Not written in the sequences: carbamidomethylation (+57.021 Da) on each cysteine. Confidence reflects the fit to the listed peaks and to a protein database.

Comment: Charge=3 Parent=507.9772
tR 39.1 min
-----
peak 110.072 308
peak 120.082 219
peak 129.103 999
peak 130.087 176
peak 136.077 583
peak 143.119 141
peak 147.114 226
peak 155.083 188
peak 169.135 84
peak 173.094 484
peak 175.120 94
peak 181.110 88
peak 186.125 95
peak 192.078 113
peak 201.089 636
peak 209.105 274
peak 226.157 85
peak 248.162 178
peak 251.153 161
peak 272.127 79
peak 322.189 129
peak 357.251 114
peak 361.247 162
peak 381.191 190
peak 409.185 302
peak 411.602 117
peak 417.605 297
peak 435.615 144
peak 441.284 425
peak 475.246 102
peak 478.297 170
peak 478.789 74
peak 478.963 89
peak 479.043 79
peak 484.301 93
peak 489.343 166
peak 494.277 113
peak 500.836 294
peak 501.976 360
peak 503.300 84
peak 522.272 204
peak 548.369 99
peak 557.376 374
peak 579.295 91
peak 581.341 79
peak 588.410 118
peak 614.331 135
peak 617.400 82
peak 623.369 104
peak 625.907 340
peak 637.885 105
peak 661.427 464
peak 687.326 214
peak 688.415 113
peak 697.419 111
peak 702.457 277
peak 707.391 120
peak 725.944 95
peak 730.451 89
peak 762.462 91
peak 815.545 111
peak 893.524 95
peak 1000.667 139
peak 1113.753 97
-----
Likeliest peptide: AEAHLGKLNVKLTK
Conf.: very high
Modifications: none | Formula: C68H120N20O19 | Monoisotopic mass: 1520.9039 Da | Share of listed intensity explained: 73% | Cleavages seen: 13 of 13 | Protein match: Adenosylhomocysteinase (AHCY, P23526)
Interpreted peaks: {"y1": 147.11, "y2": 248.16, "y3": 361.25, "y4": 489.34, "y5": 588.41, "y6": 702.46, "y7": 815.55, "y9": 1000.67, "y9 2+": 500.84, "y10": 1113.75, "y10 2+": 557.38, "y11 2+": 625.91, "y11 3+": 417.61, "y12 2+": 661.43, "y12 3+": 441.28, "y13 2+": 725.94, "y13 3+": 484.30, "b2": 201.09, "b3": 272.13, "b4": 409.19, "b5": 522.27, "b6": 579.30, "b7": 707.39, "b11 2+": 581.34, "b12 2+": 637.89, "b13 2+": 688.42, "y1-H2O": 129.10, "y1-NH3": 130.09, "y10-H2O 2+": 548.37, "y11-NH3 2+": 617.40, "a2": 173.09, "a4": 381.19, "a5": 494.28, "p-H2O 3+": 501.98, "internal AH-CO": 181.11, "internal GK": 186.13, "internal AH": 209.11, "internal HL": 251.15, "internal AHL": 322.19, "imm. H": 110.07}

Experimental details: The analysed material came from Homo sapiens. Acquired with HCD fragmentation.